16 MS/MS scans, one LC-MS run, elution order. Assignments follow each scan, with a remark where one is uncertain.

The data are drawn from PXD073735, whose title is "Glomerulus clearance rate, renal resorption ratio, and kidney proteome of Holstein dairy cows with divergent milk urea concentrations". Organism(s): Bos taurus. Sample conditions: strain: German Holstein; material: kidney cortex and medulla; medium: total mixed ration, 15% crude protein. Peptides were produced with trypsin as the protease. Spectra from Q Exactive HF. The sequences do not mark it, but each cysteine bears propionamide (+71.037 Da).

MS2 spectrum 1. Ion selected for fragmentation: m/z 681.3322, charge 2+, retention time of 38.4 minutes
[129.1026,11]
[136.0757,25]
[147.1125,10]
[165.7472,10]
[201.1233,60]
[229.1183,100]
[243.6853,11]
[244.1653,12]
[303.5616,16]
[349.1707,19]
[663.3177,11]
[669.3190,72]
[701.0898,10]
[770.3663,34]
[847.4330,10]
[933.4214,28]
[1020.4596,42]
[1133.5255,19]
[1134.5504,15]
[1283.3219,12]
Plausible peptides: {"VEISYTPSD[-18.0106]GSPK": "unlikely, 35%", "VEISYTPS[-18.0106]DGSPK": "unlikely, 25%", "VEISYTPSDGS[-18.0106]PK": "unlikely, 25%"}
Peak labels (best match): 229.1183 = b2; 669.3190 = y7; 201.1233 = a2; 1020.4596 = y10; 770.3663 = y8; 933.4214 = y9; 136.0757 = imm Y; 244.1653 = y2; 129.1026 = y1-H2O; 147.1125 = y1

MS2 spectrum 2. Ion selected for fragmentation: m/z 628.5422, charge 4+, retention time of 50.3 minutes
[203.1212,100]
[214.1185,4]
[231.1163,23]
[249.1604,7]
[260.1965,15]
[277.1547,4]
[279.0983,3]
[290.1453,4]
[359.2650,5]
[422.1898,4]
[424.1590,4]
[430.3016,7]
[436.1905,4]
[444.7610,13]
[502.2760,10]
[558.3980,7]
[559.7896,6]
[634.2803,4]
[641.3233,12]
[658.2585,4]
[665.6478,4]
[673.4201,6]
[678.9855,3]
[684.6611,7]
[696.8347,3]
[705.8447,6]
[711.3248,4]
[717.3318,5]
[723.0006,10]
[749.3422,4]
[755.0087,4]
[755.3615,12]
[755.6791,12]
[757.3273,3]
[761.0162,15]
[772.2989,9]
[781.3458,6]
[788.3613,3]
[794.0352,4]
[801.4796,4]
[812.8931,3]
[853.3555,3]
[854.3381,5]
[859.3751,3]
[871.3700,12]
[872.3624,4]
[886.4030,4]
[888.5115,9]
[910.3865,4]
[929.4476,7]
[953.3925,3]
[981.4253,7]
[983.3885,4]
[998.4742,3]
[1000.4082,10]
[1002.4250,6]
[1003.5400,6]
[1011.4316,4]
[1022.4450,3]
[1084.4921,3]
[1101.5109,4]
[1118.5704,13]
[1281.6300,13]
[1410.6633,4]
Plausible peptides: {"MVNN[+0.9840]GHSFNVEYDDSQDKAVLK": "likely, 70%", "MVN[+0.9840]NGHSFNVEYDDSQDKAVLK": "unlikely, 15%", "MVNNGHSFN[+0.9840]VEYDDSQDKAVLK": "unlikely, 10%"}
Peak labels (best match): 203.1212 = a2; 231.1163 = b2; 761.0162 = y20+++; 260.1965 = y2; 444.7610 = y8++; 1118.5704 = y10; 1281.6300 = y11; 641.3233 = y11++; 755.3615 = y13++; 502.2760 = y9++; 723.0006 = y19+++; 888.5115 = y8; 558.3980 = y5; 929.4476 = y16++; 430.3016 = y4; 684.6611 = y18+++; 705.8447 = y12++; 559.7896 = y10++; 673.4201 = y6; 1003.5400 = y9; 1002.4250 = b9; 359.2650 = y3; 1410.6633 = y12; 214.1185 = int(VN); 801.4796 = y7; 794.0352 = y21+++; 424.1590 = int(NN[+0.9840]GH); 665.6478 = y17+++; 696.8347 = y12-H2O++; 279.0983 = int(YD)

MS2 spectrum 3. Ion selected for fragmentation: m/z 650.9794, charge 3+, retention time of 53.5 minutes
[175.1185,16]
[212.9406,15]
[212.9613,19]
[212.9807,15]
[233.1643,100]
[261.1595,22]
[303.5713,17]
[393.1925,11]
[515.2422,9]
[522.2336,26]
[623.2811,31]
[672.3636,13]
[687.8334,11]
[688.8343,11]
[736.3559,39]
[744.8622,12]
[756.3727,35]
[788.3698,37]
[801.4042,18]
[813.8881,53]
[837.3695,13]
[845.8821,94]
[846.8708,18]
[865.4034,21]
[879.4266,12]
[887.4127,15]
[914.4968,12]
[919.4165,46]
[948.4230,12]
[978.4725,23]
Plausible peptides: {"LFDSNND[-18.0106]GKLELTEM[+15.9949]AR": "likely, 80%", "something else": "unlikely, 20%"}
Peak labels: 233.1643 = a2; 845.8821 = y15++; 813.8881 = y15-CH4SO++; 919.4165 = y16++; 736.3559 = y6; 788.3698 = y14++; 756.3727 = y14-CH4SO++; 623.2811 = y5; 522.2336 = y4; 261.1595 = b2; 865.4034 = y7; 801.4042 = y7-CH4SO; 175.1185 = y1; 837.3695 = y15-NH3++; 672.3636 = y6-CH4SO; 914.4968 = y8-CH4SO; 744.8622 = y13++; 393.1925 = y3; 687.8334 = y12++

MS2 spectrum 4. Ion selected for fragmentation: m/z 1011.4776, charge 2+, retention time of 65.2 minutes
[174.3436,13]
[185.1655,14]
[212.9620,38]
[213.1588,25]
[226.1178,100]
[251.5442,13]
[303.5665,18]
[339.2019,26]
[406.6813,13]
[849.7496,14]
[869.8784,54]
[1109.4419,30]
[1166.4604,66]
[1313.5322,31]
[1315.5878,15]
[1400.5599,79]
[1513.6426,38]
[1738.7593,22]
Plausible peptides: {"VLAPQISFGPEM[+31.9898]ASEEER": "unlikely, 35%", "something else": "likely, 65%"}
Peak labels: 226.1178 = int(PQ); 1400.5599 = y12; 1166.4604 = y10; 869.8784 = y15++; 1513.6426 = y13; 1313.5322 = y11; 1109.4419 = y9; 339.2019 = int(PQI); 213.1588 = b2; 1738.7593 = y15; 185.1655 = a2

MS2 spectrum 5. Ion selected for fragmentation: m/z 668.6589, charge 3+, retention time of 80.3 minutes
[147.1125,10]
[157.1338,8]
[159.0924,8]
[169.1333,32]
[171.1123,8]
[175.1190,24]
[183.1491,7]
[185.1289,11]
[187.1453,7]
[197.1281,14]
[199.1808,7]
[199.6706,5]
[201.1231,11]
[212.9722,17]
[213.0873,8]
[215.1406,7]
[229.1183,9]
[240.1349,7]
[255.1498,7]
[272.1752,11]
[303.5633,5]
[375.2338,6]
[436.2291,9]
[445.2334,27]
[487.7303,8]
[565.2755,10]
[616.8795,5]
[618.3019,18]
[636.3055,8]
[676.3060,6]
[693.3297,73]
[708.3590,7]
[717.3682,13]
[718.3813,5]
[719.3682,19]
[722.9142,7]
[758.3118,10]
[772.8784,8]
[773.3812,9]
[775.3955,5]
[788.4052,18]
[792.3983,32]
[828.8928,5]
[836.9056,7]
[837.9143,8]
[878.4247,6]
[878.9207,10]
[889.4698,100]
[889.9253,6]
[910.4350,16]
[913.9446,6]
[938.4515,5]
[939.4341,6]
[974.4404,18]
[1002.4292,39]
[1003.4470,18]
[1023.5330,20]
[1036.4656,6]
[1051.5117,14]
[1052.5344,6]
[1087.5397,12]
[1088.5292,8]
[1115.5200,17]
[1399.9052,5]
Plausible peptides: {"LAM[+15.9949]QEFMILPVGAENFR, carrying a sodium ion in place of a proton (+21.982 Da) at an undetermined site": "probable, 90%"}
Peak labels: 693.3297 = y6; 1002.4292 = b8; 792.3983 = y7; 169.1333 = int(PV-CO); 445.2334 = y8++; 175.1190 = y1; 618.3019 = y5-H2O; 974.4404 = a8; 1115.5200 = b9; 910.4350 = y15++; 197.1281 = int(PV); 185.1289 = b2; 565.2755 = y4; 878.9207 = y15-CH4SO++ isotope; 758.3118 = b6; 773.3812 = y13++ isotope; 436.2291 = y3; 636.3055 = y5; 157.1338 = a2; 772.8784 = y13++; 836.9056 = y14++; 878.4247 = y15-CH4SO++; 676.3060 = y6-NH3

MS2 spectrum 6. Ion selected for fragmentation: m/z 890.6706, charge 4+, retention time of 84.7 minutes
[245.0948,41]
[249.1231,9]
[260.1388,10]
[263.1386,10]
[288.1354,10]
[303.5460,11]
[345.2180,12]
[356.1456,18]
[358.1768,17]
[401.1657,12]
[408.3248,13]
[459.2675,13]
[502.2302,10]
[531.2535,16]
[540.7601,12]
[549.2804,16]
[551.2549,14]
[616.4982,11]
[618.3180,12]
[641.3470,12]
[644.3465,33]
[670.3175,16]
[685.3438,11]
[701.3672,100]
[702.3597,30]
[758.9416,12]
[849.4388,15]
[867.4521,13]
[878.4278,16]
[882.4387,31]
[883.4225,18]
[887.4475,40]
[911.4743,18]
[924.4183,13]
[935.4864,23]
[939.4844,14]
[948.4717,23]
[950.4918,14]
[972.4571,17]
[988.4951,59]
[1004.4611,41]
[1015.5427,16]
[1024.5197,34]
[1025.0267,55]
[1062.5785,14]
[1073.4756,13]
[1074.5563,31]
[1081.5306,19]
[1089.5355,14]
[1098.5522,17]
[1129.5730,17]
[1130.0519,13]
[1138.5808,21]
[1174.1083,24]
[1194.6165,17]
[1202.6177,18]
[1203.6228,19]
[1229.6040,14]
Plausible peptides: {"DLGDGVYGFEYYPM[+15.9949]IPGTYTVTITWGGQNIGR picked at isotope +3": "possible, 60%", "DLGDGVYGFEYYPMIP[+15.9949]GTYTVTITWGGQNIGR picked at isotope +3": "unlikely, 25%", "something else": "unlikely, 15%"}
Peak labels (best match): 701.3672 = y7; 988.4951 = y9; 887.4475 = y8; 644.3465 = y6; 1203.6228 = y11 isotope; 1202.6177 = y11; 358.1768 = int(PM[+15.9949]I); 459.2675 = y4; 401.1657 = b4

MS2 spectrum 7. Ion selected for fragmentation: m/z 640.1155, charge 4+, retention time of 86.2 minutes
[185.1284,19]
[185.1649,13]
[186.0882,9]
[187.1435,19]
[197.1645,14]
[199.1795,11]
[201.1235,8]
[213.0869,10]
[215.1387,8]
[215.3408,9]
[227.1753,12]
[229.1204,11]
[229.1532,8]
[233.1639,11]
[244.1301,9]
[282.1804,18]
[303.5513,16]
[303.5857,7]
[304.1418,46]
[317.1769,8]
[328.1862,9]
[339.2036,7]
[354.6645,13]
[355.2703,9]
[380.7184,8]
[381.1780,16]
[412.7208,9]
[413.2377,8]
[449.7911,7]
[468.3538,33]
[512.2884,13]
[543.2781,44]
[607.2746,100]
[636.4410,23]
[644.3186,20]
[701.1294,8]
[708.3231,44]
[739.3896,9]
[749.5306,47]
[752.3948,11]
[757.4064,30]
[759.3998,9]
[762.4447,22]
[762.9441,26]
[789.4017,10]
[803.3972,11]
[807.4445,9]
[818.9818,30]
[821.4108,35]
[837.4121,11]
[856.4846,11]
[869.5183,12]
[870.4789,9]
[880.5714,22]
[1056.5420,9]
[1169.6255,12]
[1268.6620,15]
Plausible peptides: {"KILIPALMVTAEKDLVLTPEM[+15.9949]SK picked at isotope +1": "confident, 99%"}
Elemental formula: C115H202N26O34S2
Peak labels: 607.2746 = y5; 749.5306 = b7; 304.1418 = y5++; 708.3231 = y6; 543.2781 = y5-CH4SO; 821.4108 = y7; 468.3538 = b4; 818.9818 = b15++; 757.4064 = y7-CH4SO; 762.9441 = b14++ isotope; 636.4410 = b6; 762.4447 = b14++; 880.5714 = b8; 187.1435 = int(LT-CO); 185.1284 = int(AL); 282.1804 = int(IPA); 381.1780 = y3; 354.6645 = y6++; 512.2884 = int(PALMV); 227.1753 = int(IL); 199.1795 = int(IL-CO); 803.3972 = y7-H2O; 789.4017 = y14++; 244.1301 = int(KD); 355.2703 = b3; 328.1862 = int(DLV); 215.1387 = int(LT); 201.1235 = int(VT)

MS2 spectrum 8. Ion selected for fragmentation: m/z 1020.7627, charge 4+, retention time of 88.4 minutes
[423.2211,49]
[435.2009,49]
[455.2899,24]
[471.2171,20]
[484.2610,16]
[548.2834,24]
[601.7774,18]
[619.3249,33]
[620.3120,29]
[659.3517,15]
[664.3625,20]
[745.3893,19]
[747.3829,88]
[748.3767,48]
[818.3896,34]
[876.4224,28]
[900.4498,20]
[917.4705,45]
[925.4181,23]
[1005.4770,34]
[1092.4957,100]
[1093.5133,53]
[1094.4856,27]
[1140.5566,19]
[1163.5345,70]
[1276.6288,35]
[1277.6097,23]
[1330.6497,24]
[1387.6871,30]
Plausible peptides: {"NINEYLAVVDDPPLDLQFNPSGYLLLASEEGAAIMER picked at isotope +3": "probable, 85%", "something else": "unlikely, 15%"}
Elemental formula: C182H282N44O60S
Peak labels: 1092.4957 = y10; 747.3829 = y7; 1163.5345 = y11; 423.2211 = int(DPPL); 435.2009 = y3; 917.4705 = b8; 1276.6288 = y12; 1005.4770 = y9; 818.3896 = b7; 619.3249 = y5; 876.4224 = y8; 548.2834 = y4; 664.3625 = int(PPLDLQ); 471.2171 = b4; 900.4498 = b8-NH3

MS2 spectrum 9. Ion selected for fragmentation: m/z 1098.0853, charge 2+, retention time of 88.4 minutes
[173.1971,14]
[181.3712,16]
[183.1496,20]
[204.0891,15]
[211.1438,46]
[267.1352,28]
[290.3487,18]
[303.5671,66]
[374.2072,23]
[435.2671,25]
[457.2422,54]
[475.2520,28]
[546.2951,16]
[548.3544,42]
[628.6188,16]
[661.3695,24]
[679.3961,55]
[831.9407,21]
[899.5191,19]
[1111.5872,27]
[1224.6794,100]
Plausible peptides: {"LLHAIMPSTFIPLYTMVTF": "probable, 90%"}
Elemental formula: C106H163N21O25S2
Peak labels: 1224.6794 = b11; 679.3961 = b6; 211.1438 = int(IP); 548.3544 = b5; 475.2520 = int(PLYT); 267.1352 = y2; 1111.5872 = b10; 435.2671 = b4; 661.3695 = b12++; 374.2072 = int(PLY); 183.1496 = int(IP-CO); 546.2951 = int(PSTFI)

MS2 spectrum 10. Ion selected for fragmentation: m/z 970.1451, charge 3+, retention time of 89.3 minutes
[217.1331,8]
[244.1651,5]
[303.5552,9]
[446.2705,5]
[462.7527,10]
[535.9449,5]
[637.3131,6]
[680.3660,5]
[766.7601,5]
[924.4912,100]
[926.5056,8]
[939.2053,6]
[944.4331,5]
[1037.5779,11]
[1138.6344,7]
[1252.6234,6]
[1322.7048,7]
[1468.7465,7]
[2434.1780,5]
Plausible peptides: {"AVN[+0.9840]GNLDYILSFMESNTLPFSFASLR picked at isotope +1": "possible, 50%", "AVNGN[+0.9840]LDYILSFMESNTLPFSFASLR picked at isotope +1": "unlikely, 10%", "something else": "possible, 40%"}
Peak labels (best match): 924.4912 = y8; 1037.5779 = y9; 462.7527 = y8++; 1138.6344 = y10; 1468.7465 = y13; 446.2705 = y4; 680.3660 = y6; 2434.1780 = y21-NH3; 944.4331 = b9-NH3

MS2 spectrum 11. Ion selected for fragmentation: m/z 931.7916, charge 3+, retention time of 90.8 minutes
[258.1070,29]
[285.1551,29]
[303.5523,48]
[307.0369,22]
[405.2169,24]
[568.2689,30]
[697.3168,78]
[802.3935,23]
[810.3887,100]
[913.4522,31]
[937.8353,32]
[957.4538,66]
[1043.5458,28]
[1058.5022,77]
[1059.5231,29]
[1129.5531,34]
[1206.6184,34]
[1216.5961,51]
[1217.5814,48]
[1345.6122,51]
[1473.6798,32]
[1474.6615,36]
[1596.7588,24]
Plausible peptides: {"INGIFEQLGAYIQ[+0.9840]ESATFLEETYR": "likely, 80%", "INGIFEQLGAYIQESATFLEETYR picked at isotope +1": "unlikely, 10%"}
Peak labels (best match): 810.3887 = y6; 697.3168 = y5; 1058.5022 = y8; 957.4538 = y7; 1345.6122 = y11; 1216.5961 = y10; 1474.6615 = y12; 1129.5531 = y9; 1206.6184 = b11; 568.2689 = y4; 258.1070 = int(EQ); 285.1551 = b3; 1043.5458 = b10; 802.3935 = b7

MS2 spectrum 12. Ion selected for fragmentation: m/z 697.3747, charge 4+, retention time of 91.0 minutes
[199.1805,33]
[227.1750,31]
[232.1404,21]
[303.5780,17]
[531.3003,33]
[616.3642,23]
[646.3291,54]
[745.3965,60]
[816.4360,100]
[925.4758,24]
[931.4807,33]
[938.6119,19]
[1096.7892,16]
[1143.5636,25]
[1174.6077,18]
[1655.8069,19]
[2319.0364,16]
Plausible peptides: {"QQHFLTGLLFTELAAALDAEGEGIIK picked at isotope +1": "possible, 60%", "something else": "possible, 40%"}
Peak labels: 816.4360 = y8; 745.3965 = y7; 931.4807 = y9; 925.4758 = b8; 616.3642 = y6

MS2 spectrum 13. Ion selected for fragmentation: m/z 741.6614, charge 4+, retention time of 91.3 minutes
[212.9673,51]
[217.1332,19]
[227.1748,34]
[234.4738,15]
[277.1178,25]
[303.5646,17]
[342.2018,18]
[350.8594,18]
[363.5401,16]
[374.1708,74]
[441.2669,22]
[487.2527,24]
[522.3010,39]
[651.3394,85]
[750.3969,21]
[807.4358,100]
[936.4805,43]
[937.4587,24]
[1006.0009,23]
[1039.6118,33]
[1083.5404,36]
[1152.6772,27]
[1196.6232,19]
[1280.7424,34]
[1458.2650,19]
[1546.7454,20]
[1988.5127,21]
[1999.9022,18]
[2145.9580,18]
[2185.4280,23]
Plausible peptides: {"IIDVIDKELIQPFEILFEGVEYIAR picked at isotope +1": "confident, 99%"}
Elemental formula: C140H220N30O40
Peak labels: 807.4358 = y7; 651.3394 = y5; 374.1708 = int(PFE); 936.4805 = y8; 522.3010 = y4; 1083.5404 = y9; 1280.7424 = b11; 227.1748 = b2; 1039.6118 = b9; 1152.6772 = b10; 277.1178 = int(FE); 487.2527 = int(PFEI); 441.2669 = b4; 1196.6232 = y10; 342.2018 = b3

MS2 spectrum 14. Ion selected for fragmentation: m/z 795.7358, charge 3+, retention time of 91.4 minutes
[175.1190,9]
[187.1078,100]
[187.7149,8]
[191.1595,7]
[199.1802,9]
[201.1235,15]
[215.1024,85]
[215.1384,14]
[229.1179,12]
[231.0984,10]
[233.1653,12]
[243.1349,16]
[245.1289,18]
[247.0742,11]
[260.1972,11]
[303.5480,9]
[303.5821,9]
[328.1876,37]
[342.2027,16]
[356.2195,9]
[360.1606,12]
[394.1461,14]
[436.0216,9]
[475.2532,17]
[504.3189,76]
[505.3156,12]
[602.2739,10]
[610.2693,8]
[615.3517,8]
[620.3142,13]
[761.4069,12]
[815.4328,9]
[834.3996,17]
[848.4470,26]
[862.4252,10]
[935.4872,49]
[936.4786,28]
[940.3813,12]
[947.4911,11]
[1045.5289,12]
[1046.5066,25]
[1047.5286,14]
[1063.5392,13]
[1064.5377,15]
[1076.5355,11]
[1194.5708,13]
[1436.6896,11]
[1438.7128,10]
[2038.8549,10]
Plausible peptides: {"DVLFMDLIELMQSSEQPFIK picked at isotope +2": "confident, 99%"}
Elemental formula: C108H171N23O33S2
Peak labels: 187.1078 = a2; 215.1024 = b2; 504.3189 = y4; 935.4872 = y8; 328.1876 = b3; 848.4470 = y7; 1046.5066 = y9-NH3; 245.1289 = int(PF); 834.3996 = b7; 475.2532 = b4; 342.2027 = int(DLI); 243.1349 = int(IE); 201.1235 = int(DL-CO); 1064.5377 = y9 isotope; 215.1384 = int(IE-CO); 1194.5708 = y10; 1063.5392 = y9; 360.1606 = int(MDL); 1045.5289 = y9-H2O; 761.4069 = y6; 229.1179 = int(DL); 947.4911 = b8; 247.0742 = int(MD); 1076.5355 = b9; 1436.6896 = y12; 260.1972 = y2; 356.2195 = int(LIE); 615.3517 = y5-NH3

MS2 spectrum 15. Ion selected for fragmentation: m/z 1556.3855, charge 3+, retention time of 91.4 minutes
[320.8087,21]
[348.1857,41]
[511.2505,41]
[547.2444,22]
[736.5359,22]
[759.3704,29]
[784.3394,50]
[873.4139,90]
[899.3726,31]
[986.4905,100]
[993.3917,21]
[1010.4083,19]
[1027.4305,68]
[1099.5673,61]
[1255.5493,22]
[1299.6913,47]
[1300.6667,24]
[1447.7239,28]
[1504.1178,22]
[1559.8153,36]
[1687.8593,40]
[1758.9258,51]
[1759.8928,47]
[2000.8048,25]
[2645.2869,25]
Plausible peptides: {"PEETQAQDQPMEEEEVETFAFQAEIAQLM[+15.9949]SLIINTFYSNK picked at isotope +2": "likely, 70%", "PEETQAQDQPMEEEEVETFAFQ[+0.9840]AEIAQLM[+15.9949]SLIINTFYSNK picked at isotope +1": "unlikely, 10%", "PEETQAQDQPMEEEEVETFAFQAEIAQ[+0.9840]LM[+15.9949]SLIINTFYSNK picked at isotope +1": "unlikely, 5%"}
Peak labels (best match): 986.4905 = y8; 873.4139 = y7; 1027.4305 = b9; 1099.5673 = y9; 1758.9258 = y15; 784.3394 = b7; 1299.6913 = y11; 348.1857 = y3; 511.2505 = y4; 1687.8593 = y14; 1559.8153 = y13; 899.3726 = b8; 759.3704 = y6; 1447.7239 = y25++; 1255.5493 = b11; 1010.4083 = b9-NH3

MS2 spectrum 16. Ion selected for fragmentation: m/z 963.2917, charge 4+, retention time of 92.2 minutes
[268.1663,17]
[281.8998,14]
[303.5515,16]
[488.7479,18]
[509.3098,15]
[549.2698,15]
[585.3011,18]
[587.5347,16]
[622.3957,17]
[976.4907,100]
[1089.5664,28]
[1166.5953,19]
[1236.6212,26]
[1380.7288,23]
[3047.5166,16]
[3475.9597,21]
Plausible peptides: {"SLLANEEGWPILLGLTGIPAVLQLLFLPFFPESPR picked at isotope +2": "possible, 60%", "something else": "possible, 40%"}
Peak labels: 976.4907 = y8; 1089.5664 = y9; 1236.6212 = y10; 585.3011 = y5; 488.7479 = y8++; 622.3957 = int(PAVLQL); 268.1663 = int(GIP); 509.3098 = int(PAVLQ)